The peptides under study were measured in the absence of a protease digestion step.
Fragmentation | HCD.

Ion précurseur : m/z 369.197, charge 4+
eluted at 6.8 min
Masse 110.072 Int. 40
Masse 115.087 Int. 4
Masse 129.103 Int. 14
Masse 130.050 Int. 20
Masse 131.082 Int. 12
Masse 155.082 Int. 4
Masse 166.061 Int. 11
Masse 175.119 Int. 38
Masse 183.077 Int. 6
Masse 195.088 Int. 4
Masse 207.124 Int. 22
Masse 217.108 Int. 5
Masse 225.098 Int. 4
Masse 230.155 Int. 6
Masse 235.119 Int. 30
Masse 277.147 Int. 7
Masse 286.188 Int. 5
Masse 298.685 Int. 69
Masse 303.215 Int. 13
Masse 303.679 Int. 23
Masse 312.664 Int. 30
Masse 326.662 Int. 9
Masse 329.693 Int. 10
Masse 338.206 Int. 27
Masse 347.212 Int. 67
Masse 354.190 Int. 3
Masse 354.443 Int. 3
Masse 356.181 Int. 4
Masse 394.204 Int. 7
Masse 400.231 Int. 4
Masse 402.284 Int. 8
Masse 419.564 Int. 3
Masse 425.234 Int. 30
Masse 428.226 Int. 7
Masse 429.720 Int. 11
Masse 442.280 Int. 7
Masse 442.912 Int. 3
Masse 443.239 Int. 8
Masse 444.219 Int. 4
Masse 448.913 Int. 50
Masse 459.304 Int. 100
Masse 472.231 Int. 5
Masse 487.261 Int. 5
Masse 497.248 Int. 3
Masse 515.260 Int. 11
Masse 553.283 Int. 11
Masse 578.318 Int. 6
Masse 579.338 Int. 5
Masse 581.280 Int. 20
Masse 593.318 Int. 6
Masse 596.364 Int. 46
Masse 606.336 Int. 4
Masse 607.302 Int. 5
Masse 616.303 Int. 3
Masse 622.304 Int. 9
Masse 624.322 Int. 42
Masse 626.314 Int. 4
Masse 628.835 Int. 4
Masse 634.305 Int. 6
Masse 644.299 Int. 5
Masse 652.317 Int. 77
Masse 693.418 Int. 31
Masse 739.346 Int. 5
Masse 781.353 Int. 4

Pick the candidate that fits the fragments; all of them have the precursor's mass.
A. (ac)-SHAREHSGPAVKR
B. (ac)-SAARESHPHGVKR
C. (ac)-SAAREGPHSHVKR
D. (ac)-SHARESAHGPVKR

Best fit: B

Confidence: 0.99
Peaks accounted for:
H immonium: 110.072
b1+: 130.050
y1+: 175.119
b2-H2O+: 183.077
int. HG: 195.088
int. HP-CO: 207.124
int. SH: 225.098
y4++: 230.155
int. HP: 235.119
y2-NH3+: 286.188
y5++: 298.685
y2+: 303.215
y6++: 347.212
a4+: 400.231
y3+: 402.284
y11+++: 425.234
b4+: 428.226
y4-NH3+: 442.280
int. ARES: 444.219
y12+++: 448.913
y4+: 459.304
y5-NH3+: 579.338
y10-NH3++: 593.318
y5+: 596.364
a6+: 616.303
y11-NH3++: 628.835
b6+: 644.299
y6+: 693.418
b7+: 781.353